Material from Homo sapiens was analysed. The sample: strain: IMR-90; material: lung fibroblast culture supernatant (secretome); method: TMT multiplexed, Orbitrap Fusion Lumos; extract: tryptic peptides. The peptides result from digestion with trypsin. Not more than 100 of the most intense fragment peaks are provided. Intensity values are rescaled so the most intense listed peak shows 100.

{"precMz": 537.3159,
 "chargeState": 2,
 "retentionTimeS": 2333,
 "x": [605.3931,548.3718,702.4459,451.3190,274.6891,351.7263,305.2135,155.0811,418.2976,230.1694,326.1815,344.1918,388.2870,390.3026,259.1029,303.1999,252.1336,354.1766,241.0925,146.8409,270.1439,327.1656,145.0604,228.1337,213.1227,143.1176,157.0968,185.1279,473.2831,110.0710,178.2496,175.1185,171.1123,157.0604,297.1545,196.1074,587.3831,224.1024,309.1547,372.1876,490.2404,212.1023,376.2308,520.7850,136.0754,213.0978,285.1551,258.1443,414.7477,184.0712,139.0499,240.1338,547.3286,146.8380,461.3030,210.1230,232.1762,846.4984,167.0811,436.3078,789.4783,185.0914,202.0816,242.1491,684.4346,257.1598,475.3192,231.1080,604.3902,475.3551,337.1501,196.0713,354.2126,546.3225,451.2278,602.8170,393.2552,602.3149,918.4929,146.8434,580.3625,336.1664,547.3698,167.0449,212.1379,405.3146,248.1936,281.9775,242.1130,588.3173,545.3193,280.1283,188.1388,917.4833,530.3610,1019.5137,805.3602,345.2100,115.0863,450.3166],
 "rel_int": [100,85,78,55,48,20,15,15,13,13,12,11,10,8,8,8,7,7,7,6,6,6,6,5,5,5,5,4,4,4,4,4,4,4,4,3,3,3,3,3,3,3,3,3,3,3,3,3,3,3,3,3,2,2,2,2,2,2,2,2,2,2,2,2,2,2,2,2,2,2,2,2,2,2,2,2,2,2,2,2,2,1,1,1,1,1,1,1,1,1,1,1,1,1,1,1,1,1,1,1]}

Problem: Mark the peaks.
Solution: {"605.39": "y3", "548.37": "y2", "702.45": "y4", "451.32": "y1", "351.73": "y4^2+", "305.21": "whole tag", "155.08": "internal PG", "344.19": "a5", "252.13": "internal PGP", "354.18": "b5-H2O", "145.06": "internal GS", "228.13": "b3", "143.12": "internal GL-CO", "157.10": "internal SP-CO", "171.11": "internal GL", "587.38": "y3-H2O", "224.10": "internal GSP-H2O", "372.19": "b5", "285.16": "b4", "258.14": "internal LGS", "414.75": "y6-H2O^2+", "240.13": "internal LGS-H2O", "210.12": "b3-H2O", "846.50": "y6", "167.08": "internal SP-H2O", "789.48": "y5", "185.09": "internal SP", "684.43": "y4-H2O", "257.16": "a4", "451.23": "b6-H2O", "242.11": "internal GSP", "530.36": "y2-H2O"}

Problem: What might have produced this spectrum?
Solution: GGLGSPGPK[TMTpro] (confidence 0.99)

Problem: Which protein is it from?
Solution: Collagen alpha-1(III) chain (COL3A1, P02461), residues 732 to 740.

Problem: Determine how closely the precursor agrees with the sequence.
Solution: Theory gives m/z 537.3174; the error is then -2.7 ppm.

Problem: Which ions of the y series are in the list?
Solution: y1, y2, y3, y4, y5 and y6.